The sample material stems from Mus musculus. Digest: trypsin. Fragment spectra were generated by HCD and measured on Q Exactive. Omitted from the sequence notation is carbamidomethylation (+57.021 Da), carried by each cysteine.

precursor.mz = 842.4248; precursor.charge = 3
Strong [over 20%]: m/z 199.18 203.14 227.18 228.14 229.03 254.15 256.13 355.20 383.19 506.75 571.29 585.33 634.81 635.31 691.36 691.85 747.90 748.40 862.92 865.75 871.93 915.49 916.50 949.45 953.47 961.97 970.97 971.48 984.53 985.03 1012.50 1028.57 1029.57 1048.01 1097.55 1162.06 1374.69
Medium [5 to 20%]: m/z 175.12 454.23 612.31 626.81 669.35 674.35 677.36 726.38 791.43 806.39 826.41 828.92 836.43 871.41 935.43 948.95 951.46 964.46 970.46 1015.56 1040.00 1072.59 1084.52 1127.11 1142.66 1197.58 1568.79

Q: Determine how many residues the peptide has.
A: A total of 23 residues.

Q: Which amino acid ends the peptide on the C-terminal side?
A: Leucine or isoleucine (L/I).

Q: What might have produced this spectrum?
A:
1) LLAENIHCFYLGHSSPTPGVEAL: firm, 99%

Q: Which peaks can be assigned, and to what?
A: 203.14 (y2) | 585.33 (y6) | 227.18 (b2) | 791.43 (b7) | 951.46 (b8) | 1374.69 (b11) | 1568.79 (b13) | 871.93 (b15 2+) | 970.97 (b17 2+) | 1048.01 (b19 2+) | 1097.55 (b20 2+) | 1162.06 (b21 2+) | 1197.58 (b22 2+) | 862.92 (b15-H2O 2+) | 961.97 (b17-H2O 2+) | 199.18 (a2) | 836.43 (precursor-H2O 3+) | 254.15 (int(PGV)) | 256.13 (int(TPG)) | 355.20 (int(TPGV)) | 383.19 (int(SPTP)) | 454.23 (int(PGVEA)) | 971.48 (b17 2+ 13C)

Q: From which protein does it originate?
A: Long-chain fatty acid transport protein 5 (Slc27a5, Q4LDG0), residues 241 to 263.

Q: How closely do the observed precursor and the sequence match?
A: The calculated value is m/z 842.4213, and the resulting error is +4.2 ppm.